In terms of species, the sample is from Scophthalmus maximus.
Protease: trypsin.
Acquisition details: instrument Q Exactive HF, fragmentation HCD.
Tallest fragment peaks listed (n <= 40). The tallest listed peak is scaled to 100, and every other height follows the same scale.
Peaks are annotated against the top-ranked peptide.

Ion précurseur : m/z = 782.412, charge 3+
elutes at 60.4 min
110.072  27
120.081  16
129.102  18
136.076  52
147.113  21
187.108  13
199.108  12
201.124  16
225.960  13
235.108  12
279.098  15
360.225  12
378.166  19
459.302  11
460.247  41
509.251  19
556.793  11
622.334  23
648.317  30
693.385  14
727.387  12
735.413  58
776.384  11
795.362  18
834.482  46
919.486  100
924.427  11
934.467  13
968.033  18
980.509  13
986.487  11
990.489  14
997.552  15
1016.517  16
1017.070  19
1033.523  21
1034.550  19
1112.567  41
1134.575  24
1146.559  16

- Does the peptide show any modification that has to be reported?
  The answer is no.

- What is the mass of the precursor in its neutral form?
  It comes to 2344.214 Da, via (m/z − 1.00728) × 3.

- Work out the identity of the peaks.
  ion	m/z
y1	147.113
y3	360.225
y6	693.385
y8	919.486
y8^2	460.247
y9	1033.523
y10	1134.575
b5	509.251
b6	622.334
b7	735.413
b8	834.482
b9	997.552
b10	1112.567
b10^2	556.793
y1-H2O	129.102
y9-NH3	1016.517
b9-NH3	980.509
int VT	201.124
int SF	235.108
int YD	279.098
int VYD	378.166
H immonium	110.072
F immonium	120.081
Y immonium	136.076

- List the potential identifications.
  NTHGVIIVYDVTNPESFVNVK (confident, 99%)

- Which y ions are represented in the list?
  y1, y3, y6, y8, y9 and y10.

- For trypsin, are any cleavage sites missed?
  Missed cleavages: none.